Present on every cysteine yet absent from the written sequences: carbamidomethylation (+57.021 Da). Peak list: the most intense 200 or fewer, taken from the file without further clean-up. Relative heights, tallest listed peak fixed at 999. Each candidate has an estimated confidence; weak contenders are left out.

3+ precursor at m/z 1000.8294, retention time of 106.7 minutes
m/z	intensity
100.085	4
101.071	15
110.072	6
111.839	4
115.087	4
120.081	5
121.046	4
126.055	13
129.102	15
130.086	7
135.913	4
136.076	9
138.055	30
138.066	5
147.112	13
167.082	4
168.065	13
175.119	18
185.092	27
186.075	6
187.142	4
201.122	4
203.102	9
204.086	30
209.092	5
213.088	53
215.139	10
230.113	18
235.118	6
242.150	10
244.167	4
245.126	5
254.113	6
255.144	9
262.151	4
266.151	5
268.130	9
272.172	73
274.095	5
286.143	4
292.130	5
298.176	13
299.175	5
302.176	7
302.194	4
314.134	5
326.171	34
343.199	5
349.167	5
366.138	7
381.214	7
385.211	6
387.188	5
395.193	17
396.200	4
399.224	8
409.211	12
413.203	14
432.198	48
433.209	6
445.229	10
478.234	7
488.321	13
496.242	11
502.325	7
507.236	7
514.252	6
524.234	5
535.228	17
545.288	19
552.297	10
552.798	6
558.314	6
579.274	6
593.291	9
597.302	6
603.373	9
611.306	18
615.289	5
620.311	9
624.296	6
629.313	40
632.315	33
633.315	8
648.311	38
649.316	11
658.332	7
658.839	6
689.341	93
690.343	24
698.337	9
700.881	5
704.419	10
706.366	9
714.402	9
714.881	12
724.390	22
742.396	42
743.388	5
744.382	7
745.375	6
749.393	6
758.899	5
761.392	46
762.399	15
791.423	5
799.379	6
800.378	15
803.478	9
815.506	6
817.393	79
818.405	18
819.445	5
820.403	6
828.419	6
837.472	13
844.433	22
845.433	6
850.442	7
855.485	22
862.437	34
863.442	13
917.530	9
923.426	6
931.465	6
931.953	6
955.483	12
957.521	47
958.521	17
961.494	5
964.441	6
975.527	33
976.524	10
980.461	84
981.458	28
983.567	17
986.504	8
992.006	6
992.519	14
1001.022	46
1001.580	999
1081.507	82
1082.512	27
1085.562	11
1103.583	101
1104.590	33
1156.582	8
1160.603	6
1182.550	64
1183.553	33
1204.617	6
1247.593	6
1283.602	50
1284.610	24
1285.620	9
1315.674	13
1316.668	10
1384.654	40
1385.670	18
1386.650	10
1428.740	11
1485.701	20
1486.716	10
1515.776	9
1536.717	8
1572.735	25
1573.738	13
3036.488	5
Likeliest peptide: ADNPHLLTIQPDLSTTTTTYQGSLCPR (0.99)
Modified residues: only the fixed ones | Calculated mass: 2999.4658 Da | Mass error: +0.2 ppm | Matched intensity: 48% | Bond coverage: 21 of 26 | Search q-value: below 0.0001 | From protein: Netrin receptor UNC5A (Unc5a, Q8K1S4) | Protein's organism: Mus musculus | Neutral mass: 2999.466 Da | Residues the ladder does not order: A1-H5, P11-D12
Ion assignments:
101.071 → immonium Q
110.072 → immonium H
136.076 → immonium Y
175.119 → y(1)
185.092 → internal-PD-CO
187.142 → internal-LT-CO
201.122 → internal-LS
203.102 → internal-TT
213.088 → internal-PD
215.139 → internal-LT
235.118 → internal-PH
242.150 → internal-IQ
255.144 → y(2)-NH3
272.172 → y(2)
292.130 → internal-YQ
326.171 → internal-PDL
343.199 → internal-TIQ
413.203 → internal-PDLS
432.198 → y(3)
514.252 → internal-PDLST
535.228 → b(5)
545.288 → y(4)
552.297 → b(10)^2
552.798 → b(10)^2 M+1
615.289 → y(5)-NH3
620.311 → a(6)
632.315 → y(5)
633.315 → y(5) M+1
648.311 → b(6)
649.316 → b(6) M+1
658.332 → b(12)^2
658.839 → b(12)^2 M+1
689.341 → y(6)
690.343 → y(6) M+1
706.366 → b(13)-NH3^2
714.881 → b(13)^2
743.388 → b(7)-H2O
749.393 → b(14)-H2O^2
761.392 → b(7)
762.399 → b(7) M+1
799.379 → y(7)-H2O
800.378 → y(7)-NH3
817.393 → y(7)
844.433 → b(8)-H2O
845.433 → b(8)-H2O M+1
850.442 → b(16)-H2O^2
862.437 → b(8)
863.442 → b(8) M+1
957.521 → b(9)-H2O
958.521 → b(9)-H2O M+1
975.527 → b(9)
976.524 → b(9) M+1
980.461 → y(8)
981.458 → y(8) M+1
1081.507 → y(9)
1082.512 → y(9) M+1
1085.562 → b(10)-H2O
1103.583 → b(10)
1104.590 → b(10) M+1
1156.582 → b(21)^2
1182.550 → y(10)
1183.553 → y(10) M+1
1283.602 → y(11)
1284.610 → y(11) M+1
1285.620 → y(11) M+2
1315.674 → b(12)
1316.668 → b(12) M+1
1384.654 → y(12)
1428.740 → b(13)
1485.701 → y(13)
1486.716 → y(13) M+1
1515.776 → b(14)
1572.735 → y(14)
1573.738 → y(14) M+1

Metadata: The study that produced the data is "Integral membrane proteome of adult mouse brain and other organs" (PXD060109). Material from Mus musculus was analysed. Sample details: genotype: wild type; material: forebrain; extract: integral membrane fraction (carbonate-extracted); time: adult. Cleaved with trypsin.